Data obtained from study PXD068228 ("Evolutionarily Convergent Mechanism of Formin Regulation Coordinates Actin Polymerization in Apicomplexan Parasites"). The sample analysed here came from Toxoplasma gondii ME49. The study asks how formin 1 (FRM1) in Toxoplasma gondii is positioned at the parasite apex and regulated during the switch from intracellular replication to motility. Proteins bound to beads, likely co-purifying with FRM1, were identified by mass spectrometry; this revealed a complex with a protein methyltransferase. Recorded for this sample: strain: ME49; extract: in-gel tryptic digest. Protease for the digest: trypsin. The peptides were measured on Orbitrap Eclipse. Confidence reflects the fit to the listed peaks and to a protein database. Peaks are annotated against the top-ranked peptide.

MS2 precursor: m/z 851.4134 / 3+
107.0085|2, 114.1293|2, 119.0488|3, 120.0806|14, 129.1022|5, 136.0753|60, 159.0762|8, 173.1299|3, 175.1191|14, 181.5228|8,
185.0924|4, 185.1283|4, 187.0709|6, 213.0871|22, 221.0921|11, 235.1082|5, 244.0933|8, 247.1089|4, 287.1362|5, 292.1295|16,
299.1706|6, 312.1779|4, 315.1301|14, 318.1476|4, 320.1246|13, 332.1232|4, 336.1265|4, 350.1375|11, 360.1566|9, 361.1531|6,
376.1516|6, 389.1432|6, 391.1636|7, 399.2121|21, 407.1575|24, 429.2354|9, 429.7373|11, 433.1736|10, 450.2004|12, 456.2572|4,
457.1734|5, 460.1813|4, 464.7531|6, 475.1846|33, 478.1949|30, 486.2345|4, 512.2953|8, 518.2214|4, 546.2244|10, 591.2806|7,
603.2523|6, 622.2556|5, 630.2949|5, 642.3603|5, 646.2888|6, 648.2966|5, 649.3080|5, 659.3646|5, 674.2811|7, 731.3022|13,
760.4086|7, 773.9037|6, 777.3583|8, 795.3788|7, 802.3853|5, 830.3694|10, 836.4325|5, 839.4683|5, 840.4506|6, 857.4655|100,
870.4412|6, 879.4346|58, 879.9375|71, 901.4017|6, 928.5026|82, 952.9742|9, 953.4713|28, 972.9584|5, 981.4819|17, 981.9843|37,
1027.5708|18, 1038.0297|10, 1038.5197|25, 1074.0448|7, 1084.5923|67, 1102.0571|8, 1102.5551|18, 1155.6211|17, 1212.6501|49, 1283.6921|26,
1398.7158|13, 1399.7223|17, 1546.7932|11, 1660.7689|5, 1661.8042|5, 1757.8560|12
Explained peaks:
y1: 175.1191
y2: 312.1779
y3: 399.2121
y4: 512.2953
y5: 659.3646
y6: 760.4086
y7: 857.4655
y7++: 429.2354
y8: 928.5026
y8++: 464.7531
y9: 1027.5708
y10: 1084.5923
y11: 1155.6211
y12: 1212.6501
y13: 1283.6921
y14: 1398.7158
y17: 1757.8560
y17++: 879.4346
y18++: 952.9742
y19++: 981.4819
y20++: 1038.0297
y22++: 1102.0571
b2: 187.0709
b3: 350.1375
b4: 407.1575
b5: 478.1949
b6: 591.2806
b7: 648.2966
b8: 795.3788
y7-H2O: 839.4683
y7-NH3: 840.4506
y17-H2O++: 870.4412
y19-NH3++: 972.9584
b3-H2O: 332.1232
b4-H2O: 389.1432
b5-H2O: 460.1813
b7-H2O: 630.2949
b8-H2O: 777.3583
a2: 159.0762
a5: 450.2004
int PD-CO: 185.0924
int AL: 185.1283
int PD: 213.0871
int YG: 221.0921
int AY: 235.1082
int DAG: 244.0933
int AYG: 292.1295
int GALG: 299.1706
int DAGA: 315.1301
int FPD: 360.1566
int FDAG: 391.1636
int PDFD: 475.1846
int PDFDA: 546.2244
imm. F: 120.0806
imm. Y: 136.0753
y17++ M+1: 879.9375
y19++ M+1: 981.9843
y22++ M+1: 1102.5551
y14 M+1: 1399.7223
Match: DAYGALGFPDFDAGAGVAPTFISHR - secure, 99%
From protein: Regulator of chromosome condensation RCC1 (TGME49_213900, A0A125YSM6) | Residues: 465-489 | Species: Toxoplasma gondii